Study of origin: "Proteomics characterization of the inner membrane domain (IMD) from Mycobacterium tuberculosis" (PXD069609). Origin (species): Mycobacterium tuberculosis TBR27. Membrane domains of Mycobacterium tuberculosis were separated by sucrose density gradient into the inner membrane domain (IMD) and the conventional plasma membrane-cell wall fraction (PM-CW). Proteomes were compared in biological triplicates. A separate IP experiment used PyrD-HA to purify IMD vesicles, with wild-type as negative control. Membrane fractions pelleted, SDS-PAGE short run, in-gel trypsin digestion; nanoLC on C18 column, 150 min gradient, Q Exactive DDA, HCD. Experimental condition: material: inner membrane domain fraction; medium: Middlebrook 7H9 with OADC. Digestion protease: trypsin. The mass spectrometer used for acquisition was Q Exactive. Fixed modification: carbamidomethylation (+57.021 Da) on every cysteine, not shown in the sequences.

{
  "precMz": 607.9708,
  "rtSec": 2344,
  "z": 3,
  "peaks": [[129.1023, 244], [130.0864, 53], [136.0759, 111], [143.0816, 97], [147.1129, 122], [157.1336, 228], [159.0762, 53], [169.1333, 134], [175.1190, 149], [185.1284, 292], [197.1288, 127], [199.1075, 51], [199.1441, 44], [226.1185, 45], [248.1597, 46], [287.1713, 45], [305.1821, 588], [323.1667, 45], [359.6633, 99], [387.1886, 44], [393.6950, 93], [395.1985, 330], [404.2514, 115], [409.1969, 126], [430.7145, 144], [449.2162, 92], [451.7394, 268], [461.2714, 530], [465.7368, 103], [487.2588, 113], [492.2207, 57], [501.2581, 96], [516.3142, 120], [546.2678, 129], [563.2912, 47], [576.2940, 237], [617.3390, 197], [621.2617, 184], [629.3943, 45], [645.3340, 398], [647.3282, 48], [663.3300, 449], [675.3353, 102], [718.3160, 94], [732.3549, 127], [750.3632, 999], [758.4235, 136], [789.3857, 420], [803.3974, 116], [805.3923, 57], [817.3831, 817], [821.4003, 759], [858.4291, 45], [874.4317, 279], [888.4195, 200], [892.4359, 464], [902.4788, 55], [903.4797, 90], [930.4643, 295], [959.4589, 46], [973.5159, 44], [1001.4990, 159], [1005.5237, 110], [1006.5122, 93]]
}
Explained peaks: 147.1129 [y1 +K] | 248.1597 [y2 +T] | 305.1821 [y3 +G] | 404.2514 [y4 +V] | 461.2714 [y5 +G] | 576.2940 [y6 +D] | 663.3300 [y7 +S] | 750.3632 [y8 +S] | 821.4003 [y9 +A] | 892.4359 [y10 +A] | 1005.5237 [y11 +L] | 492.2207 [b4] | 621.2617 [b5 +E] | 718.3160 [b6 +P] | 359.6633 [b6++] | 817.3831 [b7 +V] | 409.1969 [b7++] | 930.4643 [b8 +L] | 465.7368 [b8++] | 1001.4990 [b9 +A] | 501.2581 [b9++] | 129.1023 [y1-H2O] | 130.0864 [y1-NH3] | 287.1713 [y3-H2O] | 323.1667 [y7-H2O++] | 732.3549 [y8-H2O] | 803.3974 [y9-H2O] | 874.4317 [y10-H2O] | 789.3857 [a7] | 902.4788 [a8] | 973.5159 [a9] | 143.0816 [internal-AA] | 157.1336 [internal-LA-CO] | 159.0762 [internal-AS] | 169.1333 [internal-PV-CO] | 185.1284 [internal-LA] | 197.1288 [internal-PV] | 449.2162 [internal-YRE] | 546.2678 [internal-YREP] | 136.0759 [imm Y] | 1006.5122 [y11 M+1]
Peptide: GDYREPVLAASSDGVGTK (prob. 0.99)
Chemical formula: C77H124N22O29; Mass error: +0.1 ppm; Backbone bonds with an ion: 14 of 17; Protein's organism: Mycobacterium tuberculosis; Measured neutral mass: 1820.891 Da; Residues whose order the peaks leave open: G1-R4